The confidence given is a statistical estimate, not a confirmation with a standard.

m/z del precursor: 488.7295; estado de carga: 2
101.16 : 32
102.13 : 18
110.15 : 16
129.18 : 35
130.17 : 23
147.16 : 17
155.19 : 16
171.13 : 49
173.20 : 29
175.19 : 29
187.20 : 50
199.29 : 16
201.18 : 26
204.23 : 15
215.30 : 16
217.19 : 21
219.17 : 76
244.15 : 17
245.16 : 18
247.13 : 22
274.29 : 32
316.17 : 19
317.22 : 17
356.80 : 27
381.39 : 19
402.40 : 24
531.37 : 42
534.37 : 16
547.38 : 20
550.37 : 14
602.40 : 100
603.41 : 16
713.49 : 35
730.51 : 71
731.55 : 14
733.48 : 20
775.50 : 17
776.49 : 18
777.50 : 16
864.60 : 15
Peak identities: 175.19 y1+, 402.40 y3+, 531.37 y4+, 602.40 y5+, 730.51 y6+, 247.13 b2+, 219.17 a2+, 603.41 y5+ isotope, 731.55 y6+ isotope
Proposed sequence: DMQAENLR (0.99)
PTMs: none | Molecular formula: C38H65N13O15S | Theoretical neutral mass: 975.4444 Da | Matched intensity: 36% | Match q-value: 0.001 | Source protein: GTP pyrophosphokinase (DR_1838, Q9RTC7) | Species: Deinococcus radiodurans | Observed mass: 975.444 Da

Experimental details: The sample is from Deinococcus radiodurans R1 = ATCC 13939 = DSM 20539. The sample: strain: R1 (ATCC 13939); material: whole-cell lysate; genotype: wild type; treatment: 8-oxoG-modified RNA bait; medium: TGY; time: harvested at OD600 0.8; extract: RNA affinity pull-down eluate. Digestion was done with trypsin. Ions fragmented via HCD. Low-resolution MS/MS; allow 0.5 m/z on fragment masses.